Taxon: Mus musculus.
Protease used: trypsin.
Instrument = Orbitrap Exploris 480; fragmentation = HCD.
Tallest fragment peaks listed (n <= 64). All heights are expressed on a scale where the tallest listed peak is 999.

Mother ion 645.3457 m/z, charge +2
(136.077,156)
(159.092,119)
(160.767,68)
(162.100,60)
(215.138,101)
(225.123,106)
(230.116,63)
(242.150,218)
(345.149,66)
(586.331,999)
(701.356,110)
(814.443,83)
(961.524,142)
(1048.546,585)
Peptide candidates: {"LQSFLDPNVTR": 0.99}
Formula: C57H92N16O18; Theoretical neutral mass: 1288.6776 Da; Precursor error: -0.5 ppm; Explained intensity: 73%; Bonds covered: 4 of 10; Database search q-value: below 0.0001; Protein: Formin-like protein 3 (Fmnl3, Q6ZPF4); Measured neutral mass: 1288.677 Da; Order taken from the database: L1-Q2, S3-F4, P7-R11
Fragment matches: 225.123 is b2-NH3, 242.150 is b2, 586.331 is y5, 701.356 is y6, 814.443 is y7, 1048.546 is y9